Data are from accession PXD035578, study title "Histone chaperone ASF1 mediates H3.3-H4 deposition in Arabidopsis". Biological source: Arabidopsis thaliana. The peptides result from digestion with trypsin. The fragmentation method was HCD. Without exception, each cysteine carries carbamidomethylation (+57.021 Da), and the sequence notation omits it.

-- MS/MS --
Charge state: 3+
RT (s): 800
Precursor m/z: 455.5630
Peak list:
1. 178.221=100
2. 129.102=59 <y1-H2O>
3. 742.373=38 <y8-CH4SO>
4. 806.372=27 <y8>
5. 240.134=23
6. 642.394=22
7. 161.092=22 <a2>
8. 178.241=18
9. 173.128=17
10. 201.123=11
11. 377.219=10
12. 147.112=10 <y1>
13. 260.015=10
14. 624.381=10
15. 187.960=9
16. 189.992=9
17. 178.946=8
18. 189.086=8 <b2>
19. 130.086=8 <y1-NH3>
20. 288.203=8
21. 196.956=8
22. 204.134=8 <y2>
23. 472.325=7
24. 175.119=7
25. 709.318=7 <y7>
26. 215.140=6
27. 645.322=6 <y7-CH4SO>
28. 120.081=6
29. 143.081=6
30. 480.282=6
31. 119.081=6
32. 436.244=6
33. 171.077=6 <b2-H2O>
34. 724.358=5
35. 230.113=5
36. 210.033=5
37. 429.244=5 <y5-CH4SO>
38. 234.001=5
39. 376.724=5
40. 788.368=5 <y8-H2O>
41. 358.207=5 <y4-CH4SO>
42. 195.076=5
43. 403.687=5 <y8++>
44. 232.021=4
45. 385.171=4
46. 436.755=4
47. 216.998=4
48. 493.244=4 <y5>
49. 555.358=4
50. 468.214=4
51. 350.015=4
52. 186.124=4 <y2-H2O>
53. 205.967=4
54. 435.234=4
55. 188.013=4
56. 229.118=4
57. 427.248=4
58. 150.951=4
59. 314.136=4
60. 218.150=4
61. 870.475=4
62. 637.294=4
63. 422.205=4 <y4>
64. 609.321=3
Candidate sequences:
- TSLEKPSEAM(+15.99)AGK - 99%
Modified residues: oxidation on M10
Chemical formula: C56H97N15O22S
Calculated mass: 1363.6653 Da
Precursor error: +1.3 ppm
Stretches of unproven order: T1-S2, L3-K5, S7-E8, M10-A11